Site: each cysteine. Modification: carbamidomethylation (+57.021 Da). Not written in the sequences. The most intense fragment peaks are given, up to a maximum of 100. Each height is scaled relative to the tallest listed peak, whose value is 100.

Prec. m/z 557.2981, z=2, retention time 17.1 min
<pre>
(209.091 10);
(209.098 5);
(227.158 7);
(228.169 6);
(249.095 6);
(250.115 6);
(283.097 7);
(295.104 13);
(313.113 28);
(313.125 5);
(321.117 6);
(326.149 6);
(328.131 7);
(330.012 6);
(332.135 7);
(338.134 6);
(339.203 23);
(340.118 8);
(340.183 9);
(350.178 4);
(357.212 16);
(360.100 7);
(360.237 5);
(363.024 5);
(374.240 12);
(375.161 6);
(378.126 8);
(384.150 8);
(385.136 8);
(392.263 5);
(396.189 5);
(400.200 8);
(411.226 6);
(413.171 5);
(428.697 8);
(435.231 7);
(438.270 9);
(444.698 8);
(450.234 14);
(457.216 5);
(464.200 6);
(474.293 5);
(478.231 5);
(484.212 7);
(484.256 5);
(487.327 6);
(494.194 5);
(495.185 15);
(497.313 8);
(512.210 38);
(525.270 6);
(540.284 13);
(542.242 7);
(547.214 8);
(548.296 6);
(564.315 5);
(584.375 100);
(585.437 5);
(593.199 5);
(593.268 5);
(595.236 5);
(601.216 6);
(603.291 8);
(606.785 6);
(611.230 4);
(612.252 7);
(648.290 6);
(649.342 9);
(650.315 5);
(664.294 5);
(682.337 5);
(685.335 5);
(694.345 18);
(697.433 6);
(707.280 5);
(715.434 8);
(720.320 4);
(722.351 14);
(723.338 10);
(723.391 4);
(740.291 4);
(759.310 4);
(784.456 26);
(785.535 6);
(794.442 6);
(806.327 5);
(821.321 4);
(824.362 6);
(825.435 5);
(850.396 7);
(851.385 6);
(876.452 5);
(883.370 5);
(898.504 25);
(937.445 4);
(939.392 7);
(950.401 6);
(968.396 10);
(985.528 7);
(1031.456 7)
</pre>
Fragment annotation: {"584.38": "y_5", "512.21": "b_5-H2O", "313.11": "b_3-NH3", "784.46": "y_7", "898.50": "y_8", "339.20": "int(PIQ)", "357.21": "y_6^2+", "722.35": "b_7-H2O", "374.24": "y_3", "723.34": "b_7-NH3", "438.27": "int(PIQV)", "384.15": "b_4-NH3", "985.53": "y_9", "850.40": "b_8-H2O", "851.39": "b_8-NH3", "228.17": "y_2-H2O", "411.23": "int(AEPI)", "548.30": "p-H2O^2+", "487.33": "y_4", "484.26": "y_9-H2O^2+"}
Match: QSNAEPIQVK 99%
Modified residues: none
Formula: C47H80N14O17
Calculated monoisotopic mass: 1112.5826 Da
Precursor mass error: -0.8 ppm

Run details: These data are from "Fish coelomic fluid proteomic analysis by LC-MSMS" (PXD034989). Protease: trypsin. MS/MS acquired on timsTOF Pro.